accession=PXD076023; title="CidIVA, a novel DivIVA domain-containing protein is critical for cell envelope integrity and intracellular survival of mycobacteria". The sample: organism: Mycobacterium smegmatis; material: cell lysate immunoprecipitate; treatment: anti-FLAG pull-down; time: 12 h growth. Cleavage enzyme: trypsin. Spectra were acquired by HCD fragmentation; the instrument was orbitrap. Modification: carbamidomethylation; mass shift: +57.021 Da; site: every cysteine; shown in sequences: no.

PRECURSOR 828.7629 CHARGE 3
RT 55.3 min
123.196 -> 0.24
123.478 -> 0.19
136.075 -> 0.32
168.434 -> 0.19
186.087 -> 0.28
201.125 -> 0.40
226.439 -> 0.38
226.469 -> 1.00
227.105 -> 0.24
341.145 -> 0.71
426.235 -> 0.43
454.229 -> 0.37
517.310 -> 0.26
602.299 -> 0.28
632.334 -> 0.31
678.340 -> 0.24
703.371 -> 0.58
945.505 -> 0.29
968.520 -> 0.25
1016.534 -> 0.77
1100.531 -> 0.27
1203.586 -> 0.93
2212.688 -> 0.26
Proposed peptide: TVVGAGPTGVEMAGQIAELADQTLR
Chance of being right: 90%
Mods: none; Chemical formula: C105H178N30O37S; Intensity explained: 34%; Measured neutral mass: 2483.267 Da; Specificity: one end was not made by the enzyme; Order taken from the database: T1-V2, V3-E11, M12-I16, E18-L19, Q22-R25
Annotated peaks: 186.087 -> int(GAG), 201.125 -> b2, 517.310 -> y4, 632.334 -> y5, 703.371 -> y6, 945.505 -> y8, 968.520 -> b11, 1016.534 -> y9